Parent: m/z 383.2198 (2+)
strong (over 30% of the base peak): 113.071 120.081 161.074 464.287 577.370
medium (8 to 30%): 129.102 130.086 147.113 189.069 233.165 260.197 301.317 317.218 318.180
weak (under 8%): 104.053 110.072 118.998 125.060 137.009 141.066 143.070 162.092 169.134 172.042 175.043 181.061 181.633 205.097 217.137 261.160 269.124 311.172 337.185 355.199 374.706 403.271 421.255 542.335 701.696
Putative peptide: GMLFGLK (prob. 99%)
Precursor error: -0.6 ppm
Share of listed intensity explained: 63%
Cleavages seen: 5 of 6
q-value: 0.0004
Protein's organism: Mus musculus
Order not shown by the fragments: G1-M2
Interpreted peaks: 577.370 -> y5; 161.074 -> a2; 464.287 -> y4; 120.081 -> immonium F; 318.180 -> int. LFG; 317.218 -> y3; 147.113 -> y1; 189.069 -> b2; 129.102 -> y1-18; 130.086 -> y1-17; 260.197 -> y2; 233.165 -> int. LF-28; 261.160 -> int. LF; 205.097 -> int. FG; 104.053 -> immonium M; 374.706 -> parent-17^2

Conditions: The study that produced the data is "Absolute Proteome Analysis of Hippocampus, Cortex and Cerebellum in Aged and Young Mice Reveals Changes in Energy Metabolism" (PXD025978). The sample was sourced from Mus musculus. Sample details: strain: C57BL/10J; extract: SDS lysate, MED FASP LysC and trypsin digest. Digestion was done with trypsin. Peptides were fragmented with HCD and the spectra were recorded on Q Exactive HF.